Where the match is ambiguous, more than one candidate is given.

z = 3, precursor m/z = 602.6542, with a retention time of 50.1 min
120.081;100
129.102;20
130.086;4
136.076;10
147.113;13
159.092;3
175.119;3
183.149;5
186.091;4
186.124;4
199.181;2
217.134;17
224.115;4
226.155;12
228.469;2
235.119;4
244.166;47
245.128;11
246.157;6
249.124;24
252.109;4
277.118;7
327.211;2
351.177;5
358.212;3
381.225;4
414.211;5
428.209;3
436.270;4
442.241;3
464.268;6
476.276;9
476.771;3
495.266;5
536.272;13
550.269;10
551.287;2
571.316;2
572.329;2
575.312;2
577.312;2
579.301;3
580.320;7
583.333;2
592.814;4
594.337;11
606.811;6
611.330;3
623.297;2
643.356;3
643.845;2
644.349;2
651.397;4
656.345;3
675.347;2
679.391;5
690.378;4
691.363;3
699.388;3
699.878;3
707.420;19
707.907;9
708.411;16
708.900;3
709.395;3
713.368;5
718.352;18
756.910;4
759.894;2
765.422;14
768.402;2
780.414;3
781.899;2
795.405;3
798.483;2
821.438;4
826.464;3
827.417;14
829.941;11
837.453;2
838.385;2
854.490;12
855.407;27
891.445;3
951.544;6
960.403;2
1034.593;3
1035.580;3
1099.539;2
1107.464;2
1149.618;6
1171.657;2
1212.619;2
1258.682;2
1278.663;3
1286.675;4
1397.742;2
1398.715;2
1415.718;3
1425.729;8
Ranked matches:
1. FEDGLRHPFIVNHPK | 0.99
Monoisotopic mass: 1804.9373 Da
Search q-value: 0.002
Species: Homo sapiens
Neutral mass: 1804.941 Da
Order taken from the database: L5-R6
Ion assignments: 120.081 = imm F, 129.102 = y1-H2O, 130.086 = y1-NH3, 147.113 = y1, 217.134 = int(PF-CO), 224.115 = int(NH-CO), 226.155 = y2-H2O, 235.119 = int(HP), 244.166 = y2, 245.128 = int(PF), 249.124 = a2, 252.109 = int(NH), 277.118 = b2, 327.211 = int(GLR), 351.177 = int(VNH), 358.212 = int(PFI), 381.225 = y3, 428.209 = b7++, 442.241 = int(DGLR), 476.276 = y8++, 495.266 = y4, 550.269 = b9++, 577.312 = y5-NH3, 594.337 = y5, 606.811 = b10++, 656.345 = b11++, 679.391 = y11++, 699.388 = y12-NH3++, 707.420 = y6, 707.907 = y12++, 713.368 = b12++, 718.352 = b6, 756.910 = y13-NH3++, 765.422 = y13++, 781.899 = b13++, 827.417 = a7, 829.941 = y14++, 838.385 = b7-NH3, 854.490 = y7, 855.407 = b7, 951.544 = y8, 1099.539 = b9, 1212.619 = b10, 1397.742 = a12, 1425.729 = b12

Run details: Sample source (organism): Homo sapiens. Sample conditions: strain: HEK-293T; material: nuclear extract; extract: mNeonGreen-Trap immunoprecipitation. The peptides result from digestion with trypsin. Spectra from Orbitrap Exploris 480, fragmentation method HCD.